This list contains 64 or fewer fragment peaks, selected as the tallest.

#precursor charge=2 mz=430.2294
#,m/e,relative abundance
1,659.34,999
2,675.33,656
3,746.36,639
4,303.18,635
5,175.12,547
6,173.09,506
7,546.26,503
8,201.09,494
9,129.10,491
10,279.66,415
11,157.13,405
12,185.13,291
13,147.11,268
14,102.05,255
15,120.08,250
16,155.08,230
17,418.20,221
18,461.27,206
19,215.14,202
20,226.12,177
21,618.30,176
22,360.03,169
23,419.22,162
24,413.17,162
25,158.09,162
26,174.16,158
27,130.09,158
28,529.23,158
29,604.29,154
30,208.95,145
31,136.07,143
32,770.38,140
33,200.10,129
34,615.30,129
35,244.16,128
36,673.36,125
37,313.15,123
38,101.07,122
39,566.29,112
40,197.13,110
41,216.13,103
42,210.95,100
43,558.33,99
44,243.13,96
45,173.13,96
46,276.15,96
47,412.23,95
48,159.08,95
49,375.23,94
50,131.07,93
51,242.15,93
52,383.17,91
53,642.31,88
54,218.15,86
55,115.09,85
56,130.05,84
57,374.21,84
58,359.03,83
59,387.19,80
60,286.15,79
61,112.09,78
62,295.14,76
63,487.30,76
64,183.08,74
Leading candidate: IAAAQEEK - high, 99%
Monoisotopic mass: 858.4447 Da
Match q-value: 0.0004
Protein's organism: Vibrio cholerae
Ion assignments: 101.07 -> Q immonium | 102.05 -> E immonium | 129.10 -> y1-18 | 130.09 -> y1-17 | 147.11 -> y1 | 157.13 -> a2 | 185.13 -> b2 | 276.15 -> y2 | 387.19 -> y3-18 | 566.29 -> b6-18 | 604.29 -> y5 | 675.33 -> y6 | 746.36 -> y7

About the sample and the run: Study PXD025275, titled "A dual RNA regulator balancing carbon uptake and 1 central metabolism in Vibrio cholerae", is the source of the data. Species sampled: Vibrio cholerae O1 biovar El Tor str. N16961. The sample: material: cell lysate immunoprecipitate; genotype: wild type with SPA-tagged vcdP over-expression plasmid; treatment: anti-FLAG pull-down; medium: LB; time: mid-log phase. Digestion was done with trypsin. MS2 spectra: HCD, acquired on Q Exactive Plus.